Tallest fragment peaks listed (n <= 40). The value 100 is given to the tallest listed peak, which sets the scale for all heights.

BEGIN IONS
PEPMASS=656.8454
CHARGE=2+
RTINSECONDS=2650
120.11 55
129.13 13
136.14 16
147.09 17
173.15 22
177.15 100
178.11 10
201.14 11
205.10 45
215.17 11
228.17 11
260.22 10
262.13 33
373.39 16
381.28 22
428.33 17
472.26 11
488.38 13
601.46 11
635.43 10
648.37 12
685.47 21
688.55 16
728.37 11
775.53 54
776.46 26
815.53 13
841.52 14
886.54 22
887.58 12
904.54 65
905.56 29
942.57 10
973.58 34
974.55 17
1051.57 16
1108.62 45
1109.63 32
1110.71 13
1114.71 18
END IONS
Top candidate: GFGFESSIDLLK
Probability correct: 0.99
Not ruled out: none close
Modified residues: none; Error: +3.9 ppm; Share of listed intensity explained: 70%; Bond coverage: 10 of 11; Measured neutral mass: 1311.676 Da
Peak labels: 147.09 y1 | 260.22 y2 | 373.39 y3 | 488.38 y4 | 601.46 y5 | 688.55 y6 | 775.53 y7 | 904.54 y8 | 1051.57 y9 | 1108.62 y10 | 205.10 b2 | 262.13 b3 | 129.13 y1-H2O | 886.54 y8-H2O | 177.15 a2 | 381.28 a4 | 120.11 immonium F | 776.46 y7+i | 887.58 y8-H2O+i | 905.56 y8+i | 1109.63 y10+i

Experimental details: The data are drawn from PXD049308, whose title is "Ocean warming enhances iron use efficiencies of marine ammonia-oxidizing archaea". The sample originates from Nitrosopumilus maritimus SCM1. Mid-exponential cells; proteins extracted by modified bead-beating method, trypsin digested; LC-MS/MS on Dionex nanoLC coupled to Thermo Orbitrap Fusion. Recorded for this sample: strain: SCM1; material: whole cells; medium: trace metal clean medium with 1 mM ammonia. Protease: trypsin. The peptides were measured on Orbitrap Fusion. The fragment scans are low resolution (about ±0.5 m/z).